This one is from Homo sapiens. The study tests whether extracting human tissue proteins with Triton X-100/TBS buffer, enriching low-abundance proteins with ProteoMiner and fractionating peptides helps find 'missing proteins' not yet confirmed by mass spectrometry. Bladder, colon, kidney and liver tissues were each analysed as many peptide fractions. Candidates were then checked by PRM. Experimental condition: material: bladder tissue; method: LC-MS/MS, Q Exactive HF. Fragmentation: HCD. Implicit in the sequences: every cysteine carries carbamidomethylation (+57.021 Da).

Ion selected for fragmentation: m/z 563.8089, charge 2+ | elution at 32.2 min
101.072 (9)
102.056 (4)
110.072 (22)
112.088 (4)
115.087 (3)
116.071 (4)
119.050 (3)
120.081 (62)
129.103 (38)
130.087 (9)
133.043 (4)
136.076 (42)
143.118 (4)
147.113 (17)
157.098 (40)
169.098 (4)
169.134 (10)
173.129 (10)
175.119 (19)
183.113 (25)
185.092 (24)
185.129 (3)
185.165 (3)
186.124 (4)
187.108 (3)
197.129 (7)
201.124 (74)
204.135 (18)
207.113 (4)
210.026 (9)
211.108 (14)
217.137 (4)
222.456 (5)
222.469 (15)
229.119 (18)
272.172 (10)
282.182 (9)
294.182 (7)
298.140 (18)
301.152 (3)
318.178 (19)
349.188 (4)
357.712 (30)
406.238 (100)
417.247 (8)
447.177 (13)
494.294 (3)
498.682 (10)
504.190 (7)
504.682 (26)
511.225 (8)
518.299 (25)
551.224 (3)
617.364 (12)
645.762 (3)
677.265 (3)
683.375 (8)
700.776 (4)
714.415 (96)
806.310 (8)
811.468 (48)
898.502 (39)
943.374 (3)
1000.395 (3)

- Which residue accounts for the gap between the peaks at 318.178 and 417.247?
  Here the gap is 99.069, a match for valine (V) with its residue mass of 99.068.

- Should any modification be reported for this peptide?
  No, none to report.

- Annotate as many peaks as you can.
  147.11 y1, 204.14 y2, 318.18 y3, 417.25 y4, 518.30 y5, 617.36 y6, 714.42 y7, 357.71 y7(2+), 811.47 y8, 406.24 y8(2+), 898.50 y9, 229.12 b2, 129.10 y1-H2O, 130.09 y1-NH3, 186.12 y2-H2O, 187.11 y2-NH3, 301.15 y3-NH3, 211.11 b2-H2O, 298.14 b3-H2O, 102.06 a1, 201.12 a2, 157.10 internal SP-CO, 169.13 internal PV-CO, 185.09 internal SP, 197.13 internal PV, 294.18 internal PPV

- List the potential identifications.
  1) EVSPPVTVNGK [confident, 99%]

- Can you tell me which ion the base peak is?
  m/z: 406.238 | Ion: y8(2+) | Description: the last 8 residues (PPVTVNGK), charge 2+

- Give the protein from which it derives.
  Protein-arginine deiminase type-2 (PADI2, Q9Y2J8), residues 412 to 422.